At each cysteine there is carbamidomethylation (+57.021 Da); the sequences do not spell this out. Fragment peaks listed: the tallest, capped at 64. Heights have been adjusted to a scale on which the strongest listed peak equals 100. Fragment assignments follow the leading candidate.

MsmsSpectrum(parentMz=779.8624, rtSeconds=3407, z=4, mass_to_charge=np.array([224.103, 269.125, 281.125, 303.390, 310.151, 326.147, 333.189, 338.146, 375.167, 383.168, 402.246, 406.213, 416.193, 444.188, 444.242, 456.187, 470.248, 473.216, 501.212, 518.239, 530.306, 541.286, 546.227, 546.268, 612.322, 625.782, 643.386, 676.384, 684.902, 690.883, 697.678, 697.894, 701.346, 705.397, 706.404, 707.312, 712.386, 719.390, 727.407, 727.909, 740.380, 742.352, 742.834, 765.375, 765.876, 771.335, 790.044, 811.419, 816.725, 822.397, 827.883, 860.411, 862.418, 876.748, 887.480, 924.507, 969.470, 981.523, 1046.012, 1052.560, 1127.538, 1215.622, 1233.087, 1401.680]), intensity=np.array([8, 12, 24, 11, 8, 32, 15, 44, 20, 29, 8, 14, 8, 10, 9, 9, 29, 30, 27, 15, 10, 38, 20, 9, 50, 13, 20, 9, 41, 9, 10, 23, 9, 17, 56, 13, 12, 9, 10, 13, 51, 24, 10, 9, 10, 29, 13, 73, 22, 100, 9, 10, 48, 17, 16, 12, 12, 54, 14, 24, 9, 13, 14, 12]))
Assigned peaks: 811.419 is y8 | 981.523 is y10 | 740.380 is y7 | 612.322 is y6 | 862.418 is y17++ | 541.286 is y5 | 473.216 is b8-NH3++ | 470.248 is y4 | 1052.560 is y11 | 375.167 is internal-PNY | 333.189 is y3 | 406.213 is y8++ | 1215.622 is y12 | 269.125 is internal-GPN | 1401.680 is y14 | 924.507 is y9 | 765.876 is y15++ M+1 | 765.375 is y15++ | 701.346 is y14++
Ranking:
1. RGPNYPNYAM[Oxidation]NVGHQGEYAGIAQAAHSAR (90%)
Modified residues: oxidation on M10 | Chemical formula: C133H198N44O42S | Monoisotopic mass: 3115.4431 Da | Bonds covered: 13 of 28 | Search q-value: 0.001

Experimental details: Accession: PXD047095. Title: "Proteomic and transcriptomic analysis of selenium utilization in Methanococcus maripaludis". Source organism: Methanococcus maripaludis. Sample details: strain: JJ (DSM 2067); genome: CP026606; material: cells; medium: McSe medium. The enzyme used for digestion was trypsin. The fragmentation method was HCD, and the measurements were made on Q Exactive.